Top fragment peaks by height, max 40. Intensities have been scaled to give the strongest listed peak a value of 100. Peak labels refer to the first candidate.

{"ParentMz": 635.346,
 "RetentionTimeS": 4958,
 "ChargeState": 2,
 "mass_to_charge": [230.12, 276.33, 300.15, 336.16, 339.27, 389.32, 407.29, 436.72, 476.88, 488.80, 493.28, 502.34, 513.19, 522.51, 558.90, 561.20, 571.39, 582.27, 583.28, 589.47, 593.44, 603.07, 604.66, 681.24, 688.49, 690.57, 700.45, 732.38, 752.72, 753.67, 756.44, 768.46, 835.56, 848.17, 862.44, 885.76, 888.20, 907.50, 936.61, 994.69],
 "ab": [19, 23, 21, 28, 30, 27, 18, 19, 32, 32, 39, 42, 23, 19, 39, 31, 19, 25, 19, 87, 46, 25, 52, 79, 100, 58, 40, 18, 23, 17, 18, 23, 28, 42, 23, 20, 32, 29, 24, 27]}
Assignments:
| m/z | ion |
|---|---|
| 276.33 | y(2) |
| 389.32 | y(3) |
| 407.29 | a(4) |
| 502.34 | y(4) |
| 571.39 | y(5)-H2O |
| 582.27 | b(5) |
| 589.47 | y(5) |
| 681.24 | b(6) |
| 688.49 | y(6) |
| 768.46 | b(7) |
| 835.56 | y(7) |
| 936.61 | y(8) |
| 994.69 | b(9) |
Assignment: ADFTFVSLLTR
Reliability: 0.99
Molecular formula: C59H92N14O17
Explained intensity: 40%
Protein: Dynein axonemal heavy chain 1 (DNAH1, A0A4X1VNC1)
Protein positions: 497-507
Taxon: Sus scrofa
Neutral mass: 1268.677 Da
Residues the ladder does not order: A1-F3, T10-R11

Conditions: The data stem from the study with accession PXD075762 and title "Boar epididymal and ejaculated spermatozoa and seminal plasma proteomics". Species sampled: Sus scrofa domesticus. Sample conditions: strain: Pietrain; material: epididymal spermatozoa; health: mature fertile; fraction: gel band 14; extract: SDS extraction, SDS-PAGE in-gel tryptic digest. The protease here was trypsin. MS/MS on LTQ Orbitrap Velos, fragmentation by CID. Fragment tolerance: 0.5 m/z.